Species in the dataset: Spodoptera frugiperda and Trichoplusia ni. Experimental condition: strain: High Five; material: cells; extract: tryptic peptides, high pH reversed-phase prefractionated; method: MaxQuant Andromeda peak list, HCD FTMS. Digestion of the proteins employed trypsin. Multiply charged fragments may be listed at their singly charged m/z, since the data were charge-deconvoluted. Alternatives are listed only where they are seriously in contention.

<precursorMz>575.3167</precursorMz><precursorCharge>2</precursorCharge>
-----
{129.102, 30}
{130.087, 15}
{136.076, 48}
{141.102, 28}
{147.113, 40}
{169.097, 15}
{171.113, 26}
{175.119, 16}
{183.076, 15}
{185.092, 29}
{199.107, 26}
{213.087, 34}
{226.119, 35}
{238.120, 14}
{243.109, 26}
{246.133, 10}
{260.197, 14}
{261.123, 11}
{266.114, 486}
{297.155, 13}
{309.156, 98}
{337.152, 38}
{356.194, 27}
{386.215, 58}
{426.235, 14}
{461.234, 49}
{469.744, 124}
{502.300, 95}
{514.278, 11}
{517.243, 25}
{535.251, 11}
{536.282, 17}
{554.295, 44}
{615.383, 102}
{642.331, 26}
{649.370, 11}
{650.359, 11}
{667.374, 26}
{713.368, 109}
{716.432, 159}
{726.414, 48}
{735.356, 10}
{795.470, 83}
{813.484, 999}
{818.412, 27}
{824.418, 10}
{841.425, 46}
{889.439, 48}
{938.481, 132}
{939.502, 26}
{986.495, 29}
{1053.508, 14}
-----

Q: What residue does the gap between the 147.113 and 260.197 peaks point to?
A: Spacing 113.084 -> leucine or isoleucine (L/I), residue mass 113.084.

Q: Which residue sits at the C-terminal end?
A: K, that is, lysine.

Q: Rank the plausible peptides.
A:
  [-17.0265]-QGPAPTINQLK, secure, 99%

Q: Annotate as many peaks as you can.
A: 129.102 y1-H2O; 130.087 y1-NH3; 141.102 int PA-CO; 147.113 y1; 169.097 int PA; 171.113 int PT-CO; 199.107 int PT; 226.119 int GPA; 238.120 a3; 243.109 int NQ; 260.197 y2; 266.114 b3; 309.156 a4; 337.152 b4; 356.194 int INQ; 426.235 int PTIN; 502.300 y4; 517.243 b6-H2O; 535.251 b6; 554.295 int PTINQ; 615.383 y5; 667.374 int PTINQL; 716.432 y6; 795.470 y7-H2O; 813.484 y7; 986.495 b10-NH3

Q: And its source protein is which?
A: Clathrin interactor 1 (LOC113495091, A0A7E5VMT3, Trichoplusia ni), residues 548 to 558.